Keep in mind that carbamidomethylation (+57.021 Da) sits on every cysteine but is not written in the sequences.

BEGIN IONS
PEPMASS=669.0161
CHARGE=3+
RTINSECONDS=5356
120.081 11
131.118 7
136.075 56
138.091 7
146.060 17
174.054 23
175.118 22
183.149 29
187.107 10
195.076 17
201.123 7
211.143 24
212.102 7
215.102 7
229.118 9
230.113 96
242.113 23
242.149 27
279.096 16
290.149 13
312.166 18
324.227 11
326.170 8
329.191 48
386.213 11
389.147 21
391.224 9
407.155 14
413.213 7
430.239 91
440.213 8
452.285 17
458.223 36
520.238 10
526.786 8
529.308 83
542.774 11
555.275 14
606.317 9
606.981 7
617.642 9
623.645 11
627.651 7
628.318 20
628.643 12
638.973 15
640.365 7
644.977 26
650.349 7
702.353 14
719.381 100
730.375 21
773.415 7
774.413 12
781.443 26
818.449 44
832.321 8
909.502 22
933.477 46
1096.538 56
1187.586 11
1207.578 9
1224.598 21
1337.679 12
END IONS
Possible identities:
  TQVEPILQYDVW(kyn)VTPGR, probability 90%
Formula: C91H141N23O28 | Matched intensity: 78% | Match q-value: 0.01 | Source protein: Uncharacterized protein (NVIE_028080, A0A060HKP0) | Protein positions: 176-192 | Precursor neutral mass: 2004.026 Da | Order not fixed by the main ion series: T1-Q2, V3-E4, P15-G16
Annotation:
136.08,imm(Y)
175.12,y1+
183.15,PI-CO internal
187.11,DV-CO internal
201.12,VT internal
211.14,PI internal
212.10,b2-H2O+
215.10,DV internal
229.12,VE internal
230.11,b2+
242.15,LQ internal
279.10,YD internal
290.15,VW(kyn) internal
312.17,y3-NH3+
324.23,PIL internal
326.17,VEP internal
329.19,y3+
407.16,QYD internal
413.21,y4-NH3+
430.24,y4+
440.21,b4-H2O+
452.29,PILQ internal
458.22,b4+
520.24,LQYD internal
529.31,y5+
555.28,b5+
650.35,b6-H2O+
702.35,y6-NH3+
719.38,y6+
730.38,PILQYD internal
774.41,y13++
781.44,b7+
818.45,y7+
909.50,b8+
933.48,y8+
1096.54,y9+
1187.59,b10+
1207.58,y10-NH3+
1224.60,y10+
1337.68,y11+

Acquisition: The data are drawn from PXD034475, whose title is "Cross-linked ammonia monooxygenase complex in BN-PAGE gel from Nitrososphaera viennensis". The sample material stems from Nitrososphaera viennensis EN76. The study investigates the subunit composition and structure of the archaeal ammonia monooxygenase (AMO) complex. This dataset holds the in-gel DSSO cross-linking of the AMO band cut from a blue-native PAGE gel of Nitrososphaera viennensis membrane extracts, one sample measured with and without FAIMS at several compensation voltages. Recorded for this sample: strain: EN76; material: membrane protein complex (ammonia monooxygenase band); treatment: DSSO cross-linking; medium: freshwater medium with ammonium chloride and pyruvate, continuous culture; extract: DDM membrane extract, BN-PAGE band 7. Proteins were cut into peptides with trypsin. Run on Q Exactive HF, fragmented with HCD.